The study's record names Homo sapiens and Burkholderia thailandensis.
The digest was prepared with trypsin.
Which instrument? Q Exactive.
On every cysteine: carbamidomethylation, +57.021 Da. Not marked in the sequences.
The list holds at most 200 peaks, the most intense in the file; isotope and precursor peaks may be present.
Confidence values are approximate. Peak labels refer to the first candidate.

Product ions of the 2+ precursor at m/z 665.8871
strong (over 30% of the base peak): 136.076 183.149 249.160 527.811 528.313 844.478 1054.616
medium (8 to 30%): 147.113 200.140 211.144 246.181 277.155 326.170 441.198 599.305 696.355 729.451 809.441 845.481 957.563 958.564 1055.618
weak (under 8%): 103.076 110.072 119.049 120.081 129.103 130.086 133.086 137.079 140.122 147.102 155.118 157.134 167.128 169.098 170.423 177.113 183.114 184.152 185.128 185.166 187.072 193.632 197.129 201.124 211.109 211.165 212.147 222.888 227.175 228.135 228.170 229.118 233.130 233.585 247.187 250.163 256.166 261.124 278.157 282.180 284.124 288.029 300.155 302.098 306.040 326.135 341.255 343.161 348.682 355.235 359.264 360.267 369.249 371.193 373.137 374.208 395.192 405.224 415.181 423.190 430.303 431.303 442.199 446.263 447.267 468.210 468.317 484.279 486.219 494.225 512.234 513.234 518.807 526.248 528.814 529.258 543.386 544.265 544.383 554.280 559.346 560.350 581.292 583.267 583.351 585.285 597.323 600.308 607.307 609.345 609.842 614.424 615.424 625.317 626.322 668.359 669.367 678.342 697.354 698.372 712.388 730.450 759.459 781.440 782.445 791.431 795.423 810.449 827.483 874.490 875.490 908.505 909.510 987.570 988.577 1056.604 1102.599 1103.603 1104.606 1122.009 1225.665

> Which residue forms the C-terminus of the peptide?
Lysine (K)

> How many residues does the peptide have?
12 amino acid residues.

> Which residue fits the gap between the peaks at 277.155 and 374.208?
With a residue mass of 97.053, proline (P) matches the gap of 97.053.

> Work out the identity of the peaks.
147.113 = y1 +K, 246.181 = y2 +V, 359.264 = y3 +L, 430.303 = y4 +A, 543.386 = y5 +L, 614.424 = y6 +A, 729.451 = y7 +D, 844.478 = y8 +D, 957.563 = y9 +I, 1054.616 = y10 +P, 527.811 = y10++, 609.345 = y11++ +Y, 277.155 = b2 +LY, 374.208 = b3 +P, 129.103 = y1-H2O, 130.086 = y1-NH3, 228.170 = y2-H2O, 341.255 = y3-H2O, 518.807 = y10-H2O++, 249.160 = a2, 157.134 = AL-CO internal, 183.149 = PI-CO internal, 185.128 = AL internal, 187.072 = DA internal, 201.124 = ID-CO internal, 211.144 = PI internal, 229.118 = ID internal, 233.130 = YP-CO internal, 256.166 = ALA internal, 261.124 = YP internal, 300.155 = DAL internal, 302.098 = DDA internal, 326.170 = PID internal, 369.249 = ALAL internal, 371.193 = DALA internal, 415.181 = IDDA internal, 441.198 = PIDD internal, 512.234 = PIDDA internal, 625.317 = PIDDAL internal, 136.076 = imm Y, 137.079 = imm Y iso1, 184.152 = PI-CO internal iso1, 212.147 = PI internal iso1, 247.187 = y2 iso1, 250.163 = a2 iso1, 278.157 = b2 iso1, 360.267 = y3 iso1, 431.303 = y4 iso1, 442.199 = PIDD internal iso1, 513.234 = PIDDA internal iso1, 528.313 = y10++ iso1, 528.814 = y10++ iso2, 609.842 = y11++ iso1, 615.424 = y6 iso1, 626.322 = PIDDAL internal iso1, 730.450 = y7 iso1, 845.481 = y8 iso1, 958.564 = y9 iso1, 1055.618 = y10 iso1

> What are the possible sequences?
* LYPIDDALALVK, probability 0.99

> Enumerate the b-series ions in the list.
b2 and b3.